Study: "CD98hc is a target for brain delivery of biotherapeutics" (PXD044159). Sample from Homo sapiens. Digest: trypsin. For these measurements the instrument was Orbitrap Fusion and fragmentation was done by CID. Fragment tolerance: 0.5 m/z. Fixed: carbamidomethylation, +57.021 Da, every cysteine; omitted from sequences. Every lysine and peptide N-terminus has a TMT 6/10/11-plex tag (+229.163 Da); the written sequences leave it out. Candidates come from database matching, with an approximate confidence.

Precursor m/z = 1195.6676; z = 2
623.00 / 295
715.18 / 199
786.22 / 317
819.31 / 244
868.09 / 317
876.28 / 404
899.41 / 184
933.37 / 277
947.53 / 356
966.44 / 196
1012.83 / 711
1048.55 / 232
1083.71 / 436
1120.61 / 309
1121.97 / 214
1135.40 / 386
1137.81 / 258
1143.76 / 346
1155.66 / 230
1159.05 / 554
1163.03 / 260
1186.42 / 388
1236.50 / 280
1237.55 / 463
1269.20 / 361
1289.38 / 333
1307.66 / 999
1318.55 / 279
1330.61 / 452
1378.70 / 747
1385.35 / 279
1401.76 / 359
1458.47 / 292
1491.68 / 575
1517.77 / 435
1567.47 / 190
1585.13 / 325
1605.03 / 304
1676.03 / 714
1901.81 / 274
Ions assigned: 819.31 [y(5)+]; 876.28 [y(6)+ +G]; 947.53 [y(7)+ +A]; 1048.55 [y(8)+ +T]; 1135.40 [y(9)+ +S]; 1236.50 [y(10)+ +T]; 1307.66 [y(11)+ +A]; 1378.70 [y(12)+ +A]; 1491.68 [y(13)+ +L]; 1605.03 [y(14)+ +L]; 1676.03 [y(15)+ +A]; 715.18 [b(4)+]; 786.22 [b(5)+ +A]; 899.41 [b(6)+ +L]; 1083.71 [b(8)+ +LA]; 1901.81 [b(17)+]; 1186.42 [prec-H2O++]
Potential peptides:
1. DELQALLAATSTAGSQDIK: very strong
Mass error: +4.2 ppm
Intensity explained: 48%
Bonds covered: 12 of 18
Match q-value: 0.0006
Measured neutral mass: 2389.321 Da
Order taken from the database: D1-Q4, S15-D17, I18-K19